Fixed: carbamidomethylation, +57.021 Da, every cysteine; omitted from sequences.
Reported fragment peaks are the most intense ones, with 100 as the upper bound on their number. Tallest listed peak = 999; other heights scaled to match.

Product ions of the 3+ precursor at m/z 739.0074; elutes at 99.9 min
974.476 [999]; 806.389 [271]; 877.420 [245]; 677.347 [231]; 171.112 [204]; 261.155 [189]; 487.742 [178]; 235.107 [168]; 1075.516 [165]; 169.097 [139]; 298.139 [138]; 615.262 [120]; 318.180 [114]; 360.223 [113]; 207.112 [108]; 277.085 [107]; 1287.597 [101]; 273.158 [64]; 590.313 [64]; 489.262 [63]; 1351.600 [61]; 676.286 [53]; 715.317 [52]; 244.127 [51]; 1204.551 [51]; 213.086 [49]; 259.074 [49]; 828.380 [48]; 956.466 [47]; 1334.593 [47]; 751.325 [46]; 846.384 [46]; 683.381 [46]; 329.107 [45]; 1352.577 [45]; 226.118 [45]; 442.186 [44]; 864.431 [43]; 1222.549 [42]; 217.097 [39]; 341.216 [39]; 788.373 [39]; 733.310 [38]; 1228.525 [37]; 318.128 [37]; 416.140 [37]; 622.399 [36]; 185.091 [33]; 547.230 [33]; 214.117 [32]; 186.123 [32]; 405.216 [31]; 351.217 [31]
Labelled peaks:
169.10: int PA
171.11: b2
186.12: int VN-28
207.11: int FS-28
214.12: int VN
217.10: int FS-18
235.11: int FS
244.13: y2-17
259.07: int EM[+15.9949]-18
261.16: y2
277.09: int EM[+15.9949]
298.14: int PAE
318.13: int EST
318.18: b3
360.22: y3
405.22: b4
487.74: y9^2
489.26: y4
590.31: y5
615.26: int PAESTE
676.29: b7-18
677.35: y6
733.31: b8-18
751.33: b8
788.37: y7-18
806.39: y7
877.42: y8
956.47: y9-18
974.48: y9
1075.52: y10
1204.55: y11-18
1222.55: y11
1287.60: y12-64
1351.60: y12
Call: GLFSSDSGIEM[+15.9949]TPAESTEVNK
Estimated probability: 99%
Next best: nothing close
Mods: oxidation on M11
Chemical formula: C92H147N23O38S
Calculated mass: 2213.9998 Da
Precursor mass error: +0.3 ppm
Intensity explained: 84%
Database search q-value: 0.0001
Observed mass: 2214.000 Da
Residues whose order the peaks leave open: G1-L2, S5-G8, N20-K21

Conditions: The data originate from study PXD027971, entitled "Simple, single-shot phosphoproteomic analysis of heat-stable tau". The study covers Macaca mulatta and Rattus norvegicus. Sample details: material: dorsolateral prefrontal cortex; time: 7 years of age; age group: young; extract: heat-stable fraction, total lysate (unenriched). Protease for the digest: trypsin. The mass spectrometer was Q Exactive.